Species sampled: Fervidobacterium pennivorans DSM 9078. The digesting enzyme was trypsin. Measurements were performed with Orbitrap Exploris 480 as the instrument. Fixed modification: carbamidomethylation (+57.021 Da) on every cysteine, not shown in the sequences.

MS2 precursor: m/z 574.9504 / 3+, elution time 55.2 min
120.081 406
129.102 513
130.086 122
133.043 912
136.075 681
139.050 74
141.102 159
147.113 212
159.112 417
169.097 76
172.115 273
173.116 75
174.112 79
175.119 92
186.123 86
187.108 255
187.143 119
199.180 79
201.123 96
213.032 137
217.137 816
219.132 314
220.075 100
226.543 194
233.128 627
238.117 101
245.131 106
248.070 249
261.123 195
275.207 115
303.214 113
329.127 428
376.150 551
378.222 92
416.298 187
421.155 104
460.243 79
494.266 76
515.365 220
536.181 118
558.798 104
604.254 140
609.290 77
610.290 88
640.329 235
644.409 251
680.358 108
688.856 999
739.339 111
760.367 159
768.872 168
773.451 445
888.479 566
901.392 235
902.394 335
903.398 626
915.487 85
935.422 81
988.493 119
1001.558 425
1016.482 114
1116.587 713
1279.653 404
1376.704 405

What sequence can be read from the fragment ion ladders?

The neutral mass of the precursor (m/z 574.9504, 3+) is 1721.829 Da.

y ions: C-terminus first, starting mass water plus a proton (19.018):
y1 147.113: +128.095 = K
y2 303.214: +156.101 = R
y3 416.298: +113.084 = L/I
y4 515.365: +99.067 = V
y5 644.409: +129.044 = E
y6 773.451: +129.042 = E
y7 888.479: +115.028 = D
y8 1001.558: +113.079 = L/I
y9 1116.587: +115.029 = D
y10 1279.653: +163.066 = Y
y11 1376.704: +97.051 = P
From the final y ion to the full peptide (MH+): 346.13 = an open gap

Result: <346.13>PYDLDEEVLRK, incomplete where a mass is shown. Each L may be isoleucine.

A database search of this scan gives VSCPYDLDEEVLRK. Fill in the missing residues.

VSC(+57.02) weighs 346.131, for the gap of 346.13.
Calculated mass 1721.829 Da; observed 1721.829 Da.

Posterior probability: 0.99
Marked peaks:
mz,ion
129.102,y1-H2O
130.086,y1-NH3
133.043,imm C(cam)
136.075,imm Y
147.113,y1
159.112,a2
169.097,b2-H2O
187.108,b2
220.075,SC-CO internal
233.128,PY-CO internal
248.070,SC internal
261.123,PY internal
303.214,y2
329.127,b3-H2O
376.150,PYD internal
378.222,y6-H2O++
416.298,y3
421.155,CPY internal
515.365,y4
536.181,CPYD internal
558.798,y9++
640.329,y10++
644.409,y5
688.856,y11++
768.872,y12++
773.451,y6
888.479,y7
1001.558,y8
1116.587,y9
1279.653,y10
1376.704,y11